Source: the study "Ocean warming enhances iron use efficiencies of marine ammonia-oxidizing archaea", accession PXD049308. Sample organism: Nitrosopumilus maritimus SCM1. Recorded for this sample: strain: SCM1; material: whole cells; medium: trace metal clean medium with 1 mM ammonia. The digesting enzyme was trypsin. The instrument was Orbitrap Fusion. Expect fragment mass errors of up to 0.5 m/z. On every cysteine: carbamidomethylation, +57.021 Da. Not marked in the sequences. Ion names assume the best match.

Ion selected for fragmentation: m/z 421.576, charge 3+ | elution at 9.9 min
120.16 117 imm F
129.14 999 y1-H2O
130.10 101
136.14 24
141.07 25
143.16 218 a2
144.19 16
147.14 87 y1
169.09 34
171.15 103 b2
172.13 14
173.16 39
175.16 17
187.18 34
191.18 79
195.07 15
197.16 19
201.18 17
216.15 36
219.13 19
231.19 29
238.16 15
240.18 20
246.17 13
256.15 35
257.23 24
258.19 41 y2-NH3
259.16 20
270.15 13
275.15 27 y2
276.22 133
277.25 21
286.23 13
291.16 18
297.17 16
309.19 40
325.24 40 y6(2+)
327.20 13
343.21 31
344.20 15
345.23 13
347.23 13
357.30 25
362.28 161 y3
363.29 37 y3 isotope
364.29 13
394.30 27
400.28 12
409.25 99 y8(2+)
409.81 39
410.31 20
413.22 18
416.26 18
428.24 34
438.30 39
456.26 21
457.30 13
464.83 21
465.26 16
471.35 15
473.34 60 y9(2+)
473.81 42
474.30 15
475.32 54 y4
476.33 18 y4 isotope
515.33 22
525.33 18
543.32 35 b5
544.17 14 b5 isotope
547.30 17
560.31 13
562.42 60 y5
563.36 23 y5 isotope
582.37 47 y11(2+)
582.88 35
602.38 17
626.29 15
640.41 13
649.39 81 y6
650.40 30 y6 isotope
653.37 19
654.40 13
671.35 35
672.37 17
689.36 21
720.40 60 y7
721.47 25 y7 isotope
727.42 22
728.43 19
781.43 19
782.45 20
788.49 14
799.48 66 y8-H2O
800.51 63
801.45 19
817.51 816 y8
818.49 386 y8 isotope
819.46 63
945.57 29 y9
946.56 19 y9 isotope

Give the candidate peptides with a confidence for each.
1. VAFKPASSISQK - 99%

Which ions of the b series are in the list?
b2 and b5.

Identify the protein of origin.
Chorismate synthase (aroC, A9A230), residues 300 to 311.

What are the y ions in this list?
y1, y2, y3, y4, y5, y6, y7, y8, y9 and y11.

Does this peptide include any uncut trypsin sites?
Missed sites: 0.